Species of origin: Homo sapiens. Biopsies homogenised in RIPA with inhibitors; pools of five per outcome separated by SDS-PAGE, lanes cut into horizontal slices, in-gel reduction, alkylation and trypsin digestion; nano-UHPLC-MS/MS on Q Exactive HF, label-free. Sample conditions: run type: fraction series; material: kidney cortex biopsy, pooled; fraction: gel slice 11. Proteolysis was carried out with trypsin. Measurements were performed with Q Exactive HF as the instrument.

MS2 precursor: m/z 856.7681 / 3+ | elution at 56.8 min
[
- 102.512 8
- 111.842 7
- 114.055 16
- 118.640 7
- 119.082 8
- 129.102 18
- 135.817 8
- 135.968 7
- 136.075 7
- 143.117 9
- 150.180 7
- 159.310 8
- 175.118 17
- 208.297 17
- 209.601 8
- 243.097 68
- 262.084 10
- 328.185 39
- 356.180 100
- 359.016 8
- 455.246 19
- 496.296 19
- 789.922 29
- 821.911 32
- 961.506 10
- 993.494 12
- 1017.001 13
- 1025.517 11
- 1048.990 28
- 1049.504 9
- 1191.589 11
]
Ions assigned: 175.12: y1 | 496.30: y4 | 821.91: y15++ | 993.49: y19++ | 114.06: b1 | 243.10: b2 | 356.18: b3 | 455.25: b4 | 1025.52: y9-H2O | 789.92: y15-CH4SO++ | 328.19: a3
Possible identities:
  (ac)-AELVQGQSAPVGM(ox)KAEGFVDALHR (fairly high, 90%)
PTMs: acetylation on the N-terminus and oxidation on M13; Formula: C111H178N32O36S; Monoisotopic mass: 2567.2802 Da; Precursor mass error: +0.9 ppm; Matched intensity: 63%; Bonds covered: 8 of 23; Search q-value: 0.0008; Protein match: Far upstream element-binding protein 3 (FUBP3, Q96I24); Position in protein: 2-25; Organism: Homo sapiens; Measured neutral mass: 2567.282 Da